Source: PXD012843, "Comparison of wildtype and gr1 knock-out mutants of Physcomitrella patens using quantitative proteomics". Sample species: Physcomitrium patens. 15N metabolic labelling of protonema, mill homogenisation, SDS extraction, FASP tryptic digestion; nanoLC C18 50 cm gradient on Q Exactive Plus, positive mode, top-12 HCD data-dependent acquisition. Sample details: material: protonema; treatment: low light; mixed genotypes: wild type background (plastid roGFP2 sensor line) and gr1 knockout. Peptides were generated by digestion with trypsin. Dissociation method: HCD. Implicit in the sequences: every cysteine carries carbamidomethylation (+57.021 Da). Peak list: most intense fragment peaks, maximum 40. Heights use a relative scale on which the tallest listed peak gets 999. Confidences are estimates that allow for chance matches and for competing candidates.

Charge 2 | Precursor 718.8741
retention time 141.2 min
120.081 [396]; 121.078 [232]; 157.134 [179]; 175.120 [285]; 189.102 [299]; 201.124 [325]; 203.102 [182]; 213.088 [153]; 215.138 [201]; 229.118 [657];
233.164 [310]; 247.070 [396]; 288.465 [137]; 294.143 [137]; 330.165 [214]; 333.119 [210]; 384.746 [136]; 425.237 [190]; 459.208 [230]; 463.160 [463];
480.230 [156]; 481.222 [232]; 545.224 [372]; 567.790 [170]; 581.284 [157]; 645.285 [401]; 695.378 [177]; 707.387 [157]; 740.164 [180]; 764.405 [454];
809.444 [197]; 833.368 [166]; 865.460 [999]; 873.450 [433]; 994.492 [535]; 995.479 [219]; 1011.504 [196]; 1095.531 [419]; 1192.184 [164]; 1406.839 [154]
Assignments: y8 = 865.46, b2 = 229.12, y9 = 994.49, y7 = 764.41, y10 = 1095.53, imm(F) = 120.08, a2 = 201.12, y1 = 175.12, DLTE internal = 459.21, DLT internal = 330.17, b4-H2O = 425.24, y6 = 707.39
Assignment: IDLTETGGQFSLR (99%)
Modifications: none
Theoretical neutral mass: 1435.7307 Da
Cleavages seen: 7 of 12
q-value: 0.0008
Residues whose order the peaks leave open: I1-D2, G8-L12